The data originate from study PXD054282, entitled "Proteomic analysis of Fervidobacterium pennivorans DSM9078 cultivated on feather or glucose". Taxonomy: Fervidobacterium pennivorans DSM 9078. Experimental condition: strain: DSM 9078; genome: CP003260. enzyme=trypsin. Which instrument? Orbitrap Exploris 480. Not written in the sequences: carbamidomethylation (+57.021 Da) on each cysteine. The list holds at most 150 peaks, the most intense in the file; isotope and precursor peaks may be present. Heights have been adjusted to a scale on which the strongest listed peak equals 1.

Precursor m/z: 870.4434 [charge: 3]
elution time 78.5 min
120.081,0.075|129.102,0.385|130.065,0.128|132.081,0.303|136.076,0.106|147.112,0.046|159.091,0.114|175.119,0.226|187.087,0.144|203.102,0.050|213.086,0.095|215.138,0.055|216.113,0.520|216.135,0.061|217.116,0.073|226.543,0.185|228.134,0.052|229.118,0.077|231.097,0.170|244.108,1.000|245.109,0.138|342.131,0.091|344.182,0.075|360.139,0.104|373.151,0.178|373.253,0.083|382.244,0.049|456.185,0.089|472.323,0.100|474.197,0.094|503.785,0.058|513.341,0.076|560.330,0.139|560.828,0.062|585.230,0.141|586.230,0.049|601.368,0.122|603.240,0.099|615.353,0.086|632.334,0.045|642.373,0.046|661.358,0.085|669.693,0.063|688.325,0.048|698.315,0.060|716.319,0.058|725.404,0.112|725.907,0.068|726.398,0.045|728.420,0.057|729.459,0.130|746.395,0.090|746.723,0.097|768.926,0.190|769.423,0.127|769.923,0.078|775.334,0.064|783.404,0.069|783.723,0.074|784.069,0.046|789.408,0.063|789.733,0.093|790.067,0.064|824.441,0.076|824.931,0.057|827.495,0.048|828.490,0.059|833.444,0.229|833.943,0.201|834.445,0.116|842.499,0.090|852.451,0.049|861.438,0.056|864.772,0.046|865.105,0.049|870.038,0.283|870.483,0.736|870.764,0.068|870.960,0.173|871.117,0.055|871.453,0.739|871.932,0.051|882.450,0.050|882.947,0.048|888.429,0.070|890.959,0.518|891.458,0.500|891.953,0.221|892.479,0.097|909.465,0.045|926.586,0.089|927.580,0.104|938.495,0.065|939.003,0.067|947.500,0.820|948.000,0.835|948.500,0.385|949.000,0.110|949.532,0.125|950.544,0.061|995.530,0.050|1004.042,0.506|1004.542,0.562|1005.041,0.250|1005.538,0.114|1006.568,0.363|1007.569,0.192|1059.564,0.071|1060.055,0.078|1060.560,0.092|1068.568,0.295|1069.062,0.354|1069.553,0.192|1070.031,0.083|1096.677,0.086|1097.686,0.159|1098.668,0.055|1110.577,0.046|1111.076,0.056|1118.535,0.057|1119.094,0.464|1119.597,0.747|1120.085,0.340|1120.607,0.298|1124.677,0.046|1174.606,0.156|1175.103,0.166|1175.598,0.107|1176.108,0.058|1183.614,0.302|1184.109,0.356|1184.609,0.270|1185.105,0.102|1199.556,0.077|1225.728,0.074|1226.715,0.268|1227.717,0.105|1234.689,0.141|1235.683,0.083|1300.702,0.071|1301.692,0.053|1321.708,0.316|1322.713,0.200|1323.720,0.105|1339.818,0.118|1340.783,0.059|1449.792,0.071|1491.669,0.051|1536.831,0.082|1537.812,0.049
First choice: GWETEILDESKSDLGGYKEVVVR
Estimated probability: 99%
Other candidates: -
Formula: C115H181N29O40
Calculated monoisotopic mass: 2608.3021 Da
Cleavages seen: 19 of 22
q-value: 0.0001
Protein: Peptide chain release factor 1 (prfA, A0A7V4NGB7)
Position in protein: 134-156
Species: Fervidobacterium pennivorans
Neutral mass: 2608.308 Da
Stretches of unproven order: G1-W2, G16-Y17
Fragment annotation: {"175.12": "y1", "373.25": "y3", "472.32": "y4", "601.37": "y5", "729.46": "y6", "949.53": "y8", "1006.57": "y9", "503.79": "y9²⁺", "560.33": "y10²⁺", "1234.69": "y11", "1321.71": "y12", "661.36": "y12²⁺", "1449.79": "y13", "725.40": "y13²⁺", "1536.83": "y14", "768.93": "y14²⁺", "833.44": "y15²⁺", "890.96": "y16²⁺", "947.50": "y17²⁺", "1004.04": "y18²⁺", "1068.57": "y19²⁺", "1119.09": "y20²⁺", "746.40": "y20³⁺", "1183.61": "y21²⁺", "789.41": "y21³⁺", "244.11": "b2", "373.15": "b3", "474.20": "b4", "603.24": "b5", "716.32": "b6", "688.33": "b12²⁺", "824.44": "y15-H2O²⁺", "824.93": "y15-NH3²⁺", "882.45": "y16-NH3²⁺", "938.50": "y17-H2O²⁺", "1059.56": "y19-H2O²⁺", "1174.61": "y21-H2O²⁺", "456.19": "b4-H2O", "585.23": "b5-H2O", "698.32": "b6-H2O", "216.11": "a2", "203.10": "internal-ET-CO", "213.09": "internal-ET-H2O", "216.14": "internal-SK", "228.13": "internal-LGG", "229.12": "internal-LD", "231.10": "internal-ET", "342.13": "internal-ETE-H2O", "344.18": "internal-TEI", "360.14": "internal-ETE", "136.08": "Imm-Y", "159.09": "Imm-W", "217.12": "a2+i", "245.11": "b2+i", "560.83": "y10²⁺+i", "586.23": "b5-H2O+i", "725.91": "y13²⁺+i", "746.72": "y20³⁺+i", "769.42": "y14²⁺+i", "769.92": "y14²⁺+2i", "833.94": "y15²⁺+i", "834.45": "y15²⁺+2i", "882.95": "y16-NH3²⁺+i", "891.46": "y16²⁺+i", "891.95": "y16²⁺+2i", "939.00": "y17-H2O²⁺+i", "948.00": "y17²⁺+i", "948.50": "y17²⁺+2i", "949.00": "y17²⁺+3i", "1004.54": "y18²⁺+i", "1005.04": "y18²⁺+2i", "1005.54": "y18²⁺+3i", "1007.57": "y9+i", "1069.06": "y19²⁺+i", "1119.60": "y20²⁺+i", "1175.10": "y21-H2O²⁺+i", "1175.60": "y21-H2O²⁺+2i", "1176.11": "y21-H2O²⁺+3i", "1184.11": "y21²⁺+i", "1184.61": "y21²⁺+2i", "1185.11": "y21²⁺+3i", "1235.68": "y11+i", "1322.71": "y12+i", "1323.72": "y12+2i"}